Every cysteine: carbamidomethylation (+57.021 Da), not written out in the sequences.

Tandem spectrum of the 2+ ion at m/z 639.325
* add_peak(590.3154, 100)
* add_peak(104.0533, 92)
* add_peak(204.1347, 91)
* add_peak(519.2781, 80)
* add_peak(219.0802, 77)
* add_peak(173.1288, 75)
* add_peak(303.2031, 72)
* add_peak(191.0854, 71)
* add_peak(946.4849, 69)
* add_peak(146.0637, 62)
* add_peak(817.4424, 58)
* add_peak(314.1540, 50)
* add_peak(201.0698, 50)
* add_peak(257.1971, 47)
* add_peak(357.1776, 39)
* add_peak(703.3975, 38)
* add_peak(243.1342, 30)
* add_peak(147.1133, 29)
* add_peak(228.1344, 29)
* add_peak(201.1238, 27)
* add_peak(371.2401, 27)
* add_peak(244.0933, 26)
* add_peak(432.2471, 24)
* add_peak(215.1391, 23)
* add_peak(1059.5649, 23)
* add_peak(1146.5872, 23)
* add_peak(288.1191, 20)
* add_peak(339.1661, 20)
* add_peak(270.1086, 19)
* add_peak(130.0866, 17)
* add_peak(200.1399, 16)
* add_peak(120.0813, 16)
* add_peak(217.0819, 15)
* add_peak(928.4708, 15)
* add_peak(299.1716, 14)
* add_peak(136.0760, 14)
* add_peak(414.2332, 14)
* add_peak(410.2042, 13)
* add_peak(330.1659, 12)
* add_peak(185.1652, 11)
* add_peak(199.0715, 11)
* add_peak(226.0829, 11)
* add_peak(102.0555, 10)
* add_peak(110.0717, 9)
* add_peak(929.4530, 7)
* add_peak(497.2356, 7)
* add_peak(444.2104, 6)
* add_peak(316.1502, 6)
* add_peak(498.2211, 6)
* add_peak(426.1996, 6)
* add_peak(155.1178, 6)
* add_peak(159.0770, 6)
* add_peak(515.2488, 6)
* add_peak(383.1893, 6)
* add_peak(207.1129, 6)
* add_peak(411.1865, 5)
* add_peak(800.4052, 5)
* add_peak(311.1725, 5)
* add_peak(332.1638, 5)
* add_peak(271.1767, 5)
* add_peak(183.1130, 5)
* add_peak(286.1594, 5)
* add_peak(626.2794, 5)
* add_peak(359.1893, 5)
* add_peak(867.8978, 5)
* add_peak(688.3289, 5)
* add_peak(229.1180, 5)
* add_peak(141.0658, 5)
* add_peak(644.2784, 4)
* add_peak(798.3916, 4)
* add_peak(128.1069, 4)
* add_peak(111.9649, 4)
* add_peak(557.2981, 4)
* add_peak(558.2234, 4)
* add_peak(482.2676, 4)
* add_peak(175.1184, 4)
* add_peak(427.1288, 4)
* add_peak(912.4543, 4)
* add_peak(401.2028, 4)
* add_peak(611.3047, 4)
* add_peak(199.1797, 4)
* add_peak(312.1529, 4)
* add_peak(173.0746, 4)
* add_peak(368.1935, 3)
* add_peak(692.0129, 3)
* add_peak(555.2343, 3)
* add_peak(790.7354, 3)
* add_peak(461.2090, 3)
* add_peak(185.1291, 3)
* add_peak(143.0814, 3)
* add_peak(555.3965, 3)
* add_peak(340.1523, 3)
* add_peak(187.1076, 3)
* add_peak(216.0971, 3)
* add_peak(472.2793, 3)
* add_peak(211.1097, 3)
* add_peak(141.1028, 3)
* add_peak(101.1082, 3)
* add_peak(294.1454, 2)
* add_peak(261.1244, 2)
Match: MSIENLASEVGK
Confidence in the match: very high
PTMs: none; Molecular formula: C53H92N14O20S; Theoretical neutral mass: 1276.6333 Da; Bond coverage: 10 of 11; Measured neutral mass: 1276.635 Da; Order taken from the database: M1-S2
Annotated peaks: 101.1082 -> immonium K; 102.0555 -> immonium E; 104.0533 -> immonium M; 130.0866 -> y1-NH3+; 141.0658 -> internal AS-H2O; 147.1133 -> y1+; 159.0770 -> internal AS; 173.1288 -> internal SI-CO; 183.1130 -> internal SI-H2O; 185.1291 -> internal LA; 187.1076 -> y2-NH3+; 191.0854 -> a2+; 199.0715 -> internal SE-H2O; 200.1399 -> internal NL-CO; 201.0698 -> b2-H2O+; 201.1238 -> internal SI; 204.1347 -> y2+; 211.1097 -> internal EV-H2O; 215.1391 -> internal IE-CO; 216.0971 -> internal EN-CO; 217.0819 -> internal SE; 219.0802 -> b2+; 226.0829 -> internal EN-H2O; 228.1344 -> internal NL; 229.1180 -> internal EV; 243.1342 -> internal IE; 244.0933 -> internal EN; 270.1086 -> internal ASE-H2O; 288.1191 -> internal ASE; 299.1716 -> internal NLA; 303.2031 -> y3+; 314.1540 -> b3-H2O+; 316.1502 -> internal SEV; 330.1659 -> internal SIE; 332.1638 -> b3+; 339.1661 -> internal IEN-H2O; 357.1776 -> internal IEN; 401.2028 -> internal LASE; 414.2332 -> y4-H2O+; 432.2471 -> y4+; 444.2104 -> internal SIEN; 461.2090 -> b4+; 519.2781 -> y5+; 558.2234 -> b5-NH3+; 590.3154 -> y6+; 688.3289 -> b6+; 703.3975 -> y7+; 817.4424 -> y8+; 928.4708 -> y9-H2O+; 929.4530 -> y9-NH3+; 946.4849 -> y9+; 1059.5649 -> y10+

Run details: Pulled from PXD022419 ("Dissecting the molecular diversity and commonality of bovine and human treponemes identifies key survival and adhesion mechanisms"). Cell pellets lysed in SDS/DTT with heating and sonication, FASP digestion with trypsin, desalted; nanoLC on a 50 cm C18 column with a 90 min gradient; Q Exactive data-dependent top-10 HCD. Recorded for this sample: organism: Treponema pedis; material: cell pellet. Protease for the digest: trypsin. The instrument used was Q Exactive.